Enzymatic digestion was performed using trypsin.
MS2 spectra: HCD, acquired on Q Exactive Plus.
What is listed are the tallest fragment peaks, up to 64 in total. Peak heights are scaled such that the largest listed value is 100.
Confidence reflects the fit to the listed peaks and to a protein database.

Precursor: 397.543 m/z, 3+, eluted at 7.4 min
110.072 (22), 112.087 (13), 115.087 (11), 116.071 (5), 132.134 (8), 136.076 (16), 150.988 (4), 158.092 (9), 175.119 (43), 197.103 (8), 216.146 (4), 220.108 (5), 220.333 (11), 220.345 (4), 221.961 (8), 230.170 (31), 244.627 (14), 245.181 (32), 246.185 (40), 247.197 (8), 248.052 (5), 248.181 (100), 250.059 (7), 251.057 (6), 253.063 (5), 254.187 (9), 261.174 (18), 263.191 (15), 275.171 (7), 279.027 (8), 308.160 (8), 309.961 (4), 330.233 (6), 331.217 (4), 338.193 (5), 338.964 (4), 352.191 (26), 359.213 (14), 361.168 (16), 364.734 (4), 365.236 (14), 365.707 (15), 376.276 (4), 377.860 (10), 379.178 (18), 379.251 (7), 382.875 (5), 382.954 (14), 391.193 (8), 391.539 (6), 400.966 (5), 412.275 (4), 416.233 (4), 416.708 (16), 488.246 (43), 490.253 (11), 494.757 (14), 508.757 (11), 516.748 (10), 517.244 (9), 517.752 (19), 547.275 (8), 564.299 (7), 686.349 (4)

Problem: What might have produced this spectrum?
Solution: [+229.1629]-EMGRPSER
Match probability: 99%

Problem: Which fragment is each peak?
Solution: [(175.119, "y1"), (391.193, "y3"), (488.246, "y4"), (244.627, "y4^2"), (416.708, "y7^2"), (359.213, "b1"), (490.253, "b2"), (547.275, "b3"), (352.191, "b4^2"), (508.757, "b7^2"), (158.092, "y1-NH3"), (686.349, "b4-NH3"), (331.217, "a1"), (391.539, "precursor-H2O^3"), (112.087, "immonium R-NH3"), (230.170, "tag ion")]

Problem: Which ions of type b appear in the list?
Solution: b1, b2, b3, b4 and b7.